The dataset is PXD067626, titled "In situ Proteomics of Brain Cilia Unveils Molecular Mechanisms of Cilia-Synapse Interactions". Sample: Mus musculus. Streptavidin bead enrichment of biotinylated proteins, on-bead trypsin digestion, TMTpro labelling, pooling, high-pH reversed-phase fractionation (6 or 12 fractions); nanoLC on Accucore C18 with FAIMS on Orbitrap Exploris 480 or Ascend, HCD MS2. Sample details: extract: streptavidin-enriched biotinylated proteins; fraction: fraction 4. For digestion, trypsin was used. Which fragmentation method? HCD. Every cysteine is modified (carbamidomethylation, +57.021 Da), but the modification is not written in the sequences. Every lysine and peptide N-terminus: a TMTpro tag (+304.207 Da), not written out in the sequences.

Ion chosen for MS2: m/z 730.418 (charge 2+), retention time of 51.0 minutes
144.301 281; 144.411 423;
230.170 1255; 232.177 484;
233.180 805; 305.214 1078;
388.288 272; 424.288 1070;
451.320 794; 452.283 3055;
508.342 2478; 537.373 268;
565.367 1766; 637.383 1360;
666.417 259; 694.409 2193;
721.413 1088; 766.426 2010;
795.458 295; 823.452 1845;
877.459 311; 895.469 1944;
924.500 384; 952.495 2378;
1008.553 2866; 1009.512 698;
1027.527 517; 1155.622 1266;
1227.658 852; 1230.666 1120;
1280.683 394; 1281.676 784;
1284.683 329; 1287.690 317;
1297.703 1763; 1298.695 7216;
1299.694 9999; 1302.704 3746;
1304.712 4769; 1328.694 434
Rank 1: FLEEEGK
Reliability: almost certain
Modifications: only the fixed ones; Chemical formula: C54[13C]14H108N10[15N]4O20; Cleavages seen: 6 of 6; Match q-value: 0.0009; Protein: Threonine synthase-like 1 (Thnsl1, Q8BH55); Position in protein: 111-117
Annotation:
- whole tag, 305.214
- a1, 424.288
- y1, 451.320
- b1, 452.283
- y2, 508.342
- a2, 537.373
- b2, 565.367
- y3, 637.383
- a3, 666.417
- b3, 694.409
- p-H2O(2+), 721.413
- y4, 766.426
- a4, 795.458
- b4, 823.452
- y5-H2O, 877.459
- y5, 895.469
- a5, 924.500
- b5, 952.495
- y6, 1008.553
- b6, 1009.512